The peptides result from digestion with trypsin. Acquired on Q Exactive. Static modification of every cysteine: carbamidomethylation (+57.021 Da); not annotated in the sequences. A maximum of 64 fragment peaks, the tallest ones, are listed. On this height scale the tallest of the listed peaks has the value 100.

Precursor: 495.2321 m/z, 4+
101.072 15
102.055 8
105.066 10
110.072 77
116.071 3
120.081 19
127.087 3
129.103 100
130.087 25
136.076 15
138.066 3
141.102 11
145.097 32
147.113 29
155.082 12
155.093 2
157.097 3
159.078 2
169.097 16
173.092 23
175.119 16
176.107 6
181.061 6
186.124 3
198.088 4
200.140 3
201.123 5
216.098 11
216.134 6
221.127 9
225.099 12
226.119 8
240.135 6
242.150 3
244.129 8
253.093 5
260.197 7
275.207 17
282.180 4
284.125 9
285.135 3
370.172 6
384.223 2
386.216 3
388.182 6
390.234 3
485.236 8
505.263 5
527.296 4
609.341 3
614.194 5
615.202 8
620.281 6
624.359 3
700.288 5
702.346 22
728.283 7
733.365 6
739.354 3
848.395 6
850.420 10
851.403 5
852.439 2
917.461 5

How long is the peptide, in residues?
18 residues in total.

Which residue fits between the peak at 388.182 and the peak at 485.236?
Taking the difference yields 97.054, in agreement with proline (P), residue mass 97.053.

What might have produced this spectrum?
TASQPAAEDKMDIDDDKK [99%]

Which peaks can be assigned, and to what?
147.113: y1
275.207: y2
390.234: y3
505.263: y4
620.281: y5
733.365: y6
848.395: y7
173.092: b2
388.182: b4
485.236: b5
129.103: y1-H2O
130.087: y1-NH3
244.129: y4-H2O^2
155.082: b2-H2O
370.172: b4-H2O
145.097: a2
240.135: PAA internal
101.072: immonium Q
102.055: immonium E

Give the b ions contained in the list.
b2, b4 and b5.

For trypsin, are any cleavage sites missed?
Uncut after K10 and K17; total 2.